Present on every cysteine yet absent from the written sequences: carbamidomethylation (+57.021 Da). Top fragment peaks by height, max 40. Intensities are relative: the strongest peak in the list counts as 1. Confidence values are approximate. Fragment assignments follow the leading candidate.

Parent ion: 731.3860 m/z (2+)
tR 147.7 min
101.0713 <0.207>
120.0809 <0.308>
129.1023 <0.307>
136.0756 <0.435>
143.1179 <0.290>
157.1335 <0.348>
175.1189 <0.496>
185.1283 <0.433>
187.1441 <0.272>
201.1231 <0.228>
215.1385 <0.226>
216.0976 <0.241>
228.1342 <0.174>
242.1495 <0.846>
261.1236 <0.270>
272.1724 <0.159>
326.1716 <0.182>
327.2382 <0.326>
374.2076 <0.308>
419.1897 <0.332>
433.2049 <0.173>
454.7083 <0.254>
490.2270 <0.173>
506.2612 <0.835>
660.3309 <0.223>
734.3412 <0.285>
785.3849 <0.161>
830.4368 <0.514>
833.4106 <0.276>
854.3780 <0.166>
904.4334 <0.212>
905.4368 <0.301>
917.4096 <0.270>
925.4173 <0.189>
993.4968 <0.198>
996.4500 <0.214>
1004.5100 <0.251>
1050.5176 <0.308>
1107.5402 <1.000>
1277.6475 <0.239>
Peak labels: 1107.5402 = y10, 242.1495 = b3, 830.4368 = y7, 175.1189 = y1, 136.0756 = immonium Y, 185.1283 = b2, 157.1335 = a2, 1050.5176 = y9, 1277.6475 = y12, 660.3309 = y5, 101.0713 = immonium Q, 993.4968 = y8, 228.1342 = int. QV, 433.2049 = y3
Proposed sequence: IAGLGGYGLQVEER
Estimated confidence: secure, 99%
Not ruled out: none
Modifications: none | Chemical formula: C64H104N18O21 | Precursor error: -3.3 ppm | Explained intensity: 44% | Backbone bonds with an ion: 9 of 13 | Observed mass: 1460.757 Da | Order not fixed by the main ion series: I1-A2, G8-L9, Q10-V11

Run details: Sample details: organism: Synechococcus; treatment: uninfected. Digestion of the proteins employed trypsin. Instrument: Q Exactive; fragmentation: HCD.